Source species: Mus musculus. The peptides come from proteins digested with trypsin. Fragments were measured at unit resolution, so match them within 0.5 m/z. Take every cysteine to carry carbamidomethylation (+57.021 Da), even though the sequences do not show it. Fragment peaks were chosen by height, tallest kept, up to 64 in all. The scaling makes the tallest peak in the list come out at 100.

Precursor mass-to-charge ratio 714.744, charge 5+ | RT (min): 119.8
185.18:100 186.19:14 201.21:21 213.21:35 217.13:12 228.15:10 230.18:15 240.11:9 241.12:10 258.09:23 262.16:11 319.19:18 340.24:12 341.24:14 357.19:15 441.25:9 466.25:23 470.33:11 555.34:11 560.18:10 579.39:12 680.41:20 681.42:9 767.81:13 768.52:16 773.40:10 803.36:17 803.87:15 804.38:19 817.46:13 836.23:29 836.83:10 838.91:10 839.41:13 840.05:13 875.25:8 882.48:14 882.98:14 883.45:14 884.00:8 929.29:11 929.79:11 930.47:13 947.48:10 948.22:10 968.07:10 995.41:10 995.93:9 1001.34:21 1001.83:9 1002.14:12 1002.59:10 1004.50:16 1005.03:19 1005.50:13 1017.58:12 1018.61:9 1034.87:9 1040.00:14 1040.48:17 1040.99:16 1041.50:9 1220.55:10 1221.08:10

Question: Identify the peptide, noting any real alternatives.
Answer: LVQEVTDFAKTCVADESAANCDKSLHTLFGDK (high)

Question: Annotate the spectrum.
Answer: a(2)+ = 185.18, b(2)+ = 213.21, y(4)+ = 466.25, y(6)+ = 680.41, y(3)+ = 319.19, y(18)++ = 1004.50, b(3)+ = 341.24, y(19)++ = 1040.00, y(16)++ = 882.48, y(7)+ = 817.46, y(8)+ = 930.47, y(9)+ = 1017.58, y(5)+ = 579.39, b(4)+ = 470.33, y(2)+ = 262.16, y(6)+ isotope = 681.42